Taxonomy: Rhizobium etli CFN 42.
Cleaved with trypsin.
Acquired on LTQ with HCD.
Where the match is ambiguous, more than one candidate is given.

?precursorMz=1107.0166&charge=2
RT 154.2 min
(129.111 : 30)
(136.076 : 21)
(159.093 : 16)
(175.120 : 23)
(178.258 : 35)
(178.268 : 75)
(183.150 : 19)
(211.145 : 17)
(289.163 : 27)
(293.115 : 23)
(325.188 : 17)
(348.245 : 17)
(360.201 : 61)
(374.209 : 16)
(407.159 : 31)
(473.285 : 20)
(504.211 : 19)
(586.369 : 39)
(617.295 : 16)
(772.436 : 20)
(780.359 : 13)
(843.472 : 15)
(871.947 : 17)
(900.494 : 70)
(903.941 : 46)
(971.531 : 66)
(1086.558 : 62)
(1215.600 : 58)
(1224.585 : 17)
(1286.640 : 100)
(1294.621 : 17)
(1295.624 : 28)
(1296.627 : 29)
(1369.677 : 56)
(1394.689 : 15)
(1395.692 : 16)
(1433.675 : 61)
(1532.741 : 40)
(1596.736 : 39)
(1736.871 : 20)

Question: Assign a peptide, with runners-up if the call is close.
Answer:
1. YENPLYM(ox)AEDAGAADLIAGGR (0.99)

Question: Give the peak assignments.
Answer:
| m/z | ion |
|---|---|
| 136.08 | immonium Y |
| 175.12 | y1 |
| 183.15 | internal PL-CO |
| 211.15 | internal PL |
| 289.16 | y3 |
| 293.12 | b2 |
| 325.19 | internal NPL |
| 360.20 | y4 |
| 374.21 | internal PLY |
| 407.16 | b3 |
| 473.29 | y5 |
| 504.21 | b4 |
| 586.37 | y6 |
| 617.30 | b5 |
| 772.44 | y8 |
| 780.36 | b6 |
| 843.47 | y9 |
| 871.95 | y18-CH4SO^2+ |
| 900.49 | y10 |
| 903.94 | y18^2+ |
| 971.53 | y11 |
| 1086.56 | y12 |
| 1215.60 | y13 |
| 1286.64 | y14 |
| 1369.68 | y15-CH4SO |
| 1433.68 | y15 |
| 1532.74 | y16-CH4SO |
| 1596.74 | y16 |

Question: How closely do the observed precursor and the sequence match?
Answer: The calculated m/z is 1107.0126, so the error is +3.6 ppm.

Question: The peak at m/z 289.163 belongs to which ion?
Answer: m/z 289.163 is y3: the last 3 residues (GGR), charge 1+.